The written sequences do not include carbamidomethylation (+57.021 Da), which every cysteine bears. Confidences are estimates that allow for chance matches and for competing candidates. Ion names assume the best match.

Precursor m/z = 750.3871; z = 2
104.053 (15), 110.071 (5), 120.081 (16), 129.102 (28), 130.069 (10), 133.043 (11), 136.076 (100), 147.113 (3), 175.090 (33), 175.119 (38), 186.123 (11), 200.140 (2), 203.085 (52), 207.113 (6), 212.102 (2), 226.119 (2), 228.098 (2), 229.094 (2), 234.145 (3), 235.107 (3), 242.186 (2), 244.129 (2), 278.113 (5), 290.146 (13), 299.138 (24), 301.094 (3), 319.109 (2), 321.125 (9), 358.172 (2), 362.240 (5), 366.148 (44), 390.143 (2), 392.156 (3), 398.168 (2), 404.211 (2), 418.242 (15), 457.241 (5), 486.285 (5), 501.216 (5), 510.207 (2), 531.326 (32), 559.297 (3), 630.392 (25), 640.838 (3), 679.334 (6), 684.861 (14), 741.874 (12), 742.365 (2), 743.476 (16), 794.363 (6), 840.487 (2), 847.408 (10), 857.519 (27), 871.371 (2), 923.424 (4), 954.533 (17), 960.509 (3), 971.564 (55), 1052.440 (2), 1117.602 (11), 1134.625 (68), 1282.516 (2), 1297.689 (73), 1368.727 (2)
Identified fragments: 104.053 [immonium M], 136.076 [immonium Y], 175.090 [a2], 175.119 [y1], 203.085 [b2], 207.113 [int AY-CO], 229.094 [int NN], 235.107 [int AY], 242.186 [int LK], 244.129 [int KD], 278.113 [int YN], 290.146 [y2], 366.148 [b3], 392.156 [int YNN], 398.168 [int AYY], 418.242 [y3], 486.285 [y8++], 531.326 [y4], 630.392 [y5], 640.838 [y10-NH3++], 684.861 [y11++], 741.874 [precursor-NH3++], 743.476 [y6], 840.487 [y7-NH3], 857.519 [y7], 954.533 [y8-NH3], 971.564 [y8], 1117.602 [y9-NH3], 1134.625 [y9], 1297.689 [y10], 1368.727 [y11]
Call: MAYYNNLVLKDR [almost certain, 99%]
Mods: none; Intensity explained: 78%; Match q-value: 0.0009; Protein match: Vitellogenin (NEMVEDRAFT_v1g205229, A7S177); Measured neutral mass: 1498.760 Da; Termini: one end was not made by the enzyme; Order taken from the database: none

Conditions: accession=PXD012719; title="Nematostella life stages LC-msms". The biological source of the sample is Nematostella vectensis. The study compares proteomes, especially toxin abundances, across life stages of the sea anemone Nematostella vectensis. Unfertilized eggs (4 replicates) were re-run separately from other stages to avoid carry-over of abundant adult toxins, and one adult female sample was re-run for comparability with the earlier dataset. Proteins were proteolysed with trypsin. Note that the instrument was Q Exactive. Fragment peaks have been charge-reduced to 1+ wherever their charge could be determined.